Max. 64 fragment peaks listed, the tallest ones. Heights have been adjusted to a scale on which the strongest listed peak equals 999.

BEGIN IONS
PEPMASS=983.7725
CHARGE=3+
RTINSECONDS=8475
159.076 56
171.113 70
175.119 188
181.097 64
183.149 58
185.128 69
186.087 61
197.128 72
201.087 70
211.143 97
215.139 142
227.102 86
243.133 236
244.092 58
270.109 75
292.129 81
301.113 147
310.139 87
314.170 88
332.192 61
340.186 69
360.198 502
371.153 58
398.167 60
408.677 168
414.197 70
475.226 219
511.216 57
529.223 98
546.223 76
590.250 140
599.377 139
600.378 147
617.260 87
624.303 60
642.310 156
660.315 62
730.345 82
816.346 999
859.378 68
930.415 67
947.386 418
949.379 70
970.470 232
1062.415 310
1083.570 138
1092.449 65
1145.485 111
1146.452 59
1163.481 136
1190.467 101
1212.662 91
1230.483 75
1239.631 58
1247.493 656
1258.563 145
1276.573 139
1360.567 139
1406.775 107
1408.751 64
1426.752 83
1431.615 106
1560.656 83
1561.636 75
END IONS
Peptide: ASETGTIADMDALIEALGQDMPEDDGQR
Confidence: firm
PTMs: none; Theoretical neutral mass: 2948.3015 Da; Precursor error: -2.0 ppm; Intensity explained: 67%; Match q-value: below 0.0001; Species: Ruegeria pomeroyi; Order taken from the database: A1-S2, E3-I7, A8-D11, P22-E23, G26-Q27
Labelled peaks:
- y7, 816.346
- y11, 1247.493
- y3, 360.198
- y8, 947.386
- y9, 1062.415
- y4, 475.226
- y1, 175.119
- y7++, 408.677
- b7-H2O, 642.310
- int(GQD), 301.113
- b13-H2O, 1258.563
- int(TI), 215.139
- y5, 590.250
- y12, 1360.567
- b13, 1276.573
- b12, 1163.481
- y13, 1431.615
- y10, 1190.467
- b6-H2O, 529.223
- int(PE), 227.102
- y14, 1560.656
- b3-H2O, 270.109
- int(TI-H2O), 197.128
- int(LG), 171.113
- int(EA), 201.087
- int(LGQD), 414.197
- int(IA), 185.128
- b11, 1092.449
- b7, 660.315
- int(GQ), 186.087
- int(QD), 244.092
- b4-H2O, 371.153
- b2, 159.076
Looks chimeric with: EIATIRDQGVEITPETLMIAENTPLILPFHGELDR (4+), giving b2 243.133, b3 314.170, y8 970.470, b10 1083.570, y12 1406.775, b13 1426.752

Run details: Species listed for the study: Alteromonas macleodii and Ruegeria pomeroyi DSS-3. Sample details: strain: DSS-3; material: cells; medium: glucose + acetate. Digestion protease: trypsin. Spectrometer: Orbitrap Fusion.